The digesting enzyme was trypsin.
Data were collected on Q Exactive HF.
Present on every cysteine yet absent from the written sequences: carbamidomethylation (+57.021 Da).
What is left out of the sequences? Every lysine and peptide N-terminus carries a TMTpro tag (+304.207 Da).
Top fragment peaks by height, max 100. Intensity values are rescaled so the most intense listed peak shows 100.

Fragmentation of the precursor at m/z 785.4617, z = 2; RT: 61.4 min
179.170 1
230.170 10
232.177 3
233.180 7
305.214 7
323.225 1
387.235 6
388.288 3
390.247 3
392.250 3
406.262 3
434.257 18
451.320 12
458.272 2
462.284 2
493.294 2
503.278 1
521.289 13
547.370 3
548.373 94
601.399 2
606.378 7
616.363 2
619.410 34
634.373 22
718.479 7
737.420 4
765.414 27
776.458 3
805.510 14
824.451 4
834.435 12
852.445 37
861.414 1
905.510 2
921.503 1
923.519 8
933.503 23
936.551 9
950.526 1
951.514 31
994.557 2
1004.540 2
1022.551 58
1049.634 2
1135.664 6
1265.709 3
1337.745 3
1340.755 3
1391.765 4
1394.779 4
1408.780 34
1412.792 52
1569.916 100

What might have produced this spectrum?
* ESLMSVAPK, almost certain

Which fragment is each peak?
  1569.916 parent
  548.373 y2
  1022.551 b7
  852.445 b5
  619.410 y3
  951.514 b6
  765.414 b4
  933.503 b6-H2O
  634.373 b3
  434.257 b1
  805.510 y5
  521.289 b2
  451.320 y1
  834.435 b5-H2O
  936.551 y6
  923.519 a6
  606.378 a3
  305.214 whole tag
  718.479 y4
  737.420 a4
  824.451 a5
  406.262 a1
  776.458 parent-H2O(2+)
  994.557 a7
  1004.540 b7-H2O
  1049.634 y7
  616.363 b3-H2O
  601.399 y3-H2O
  493.294 a2
  503.278 b2-H2O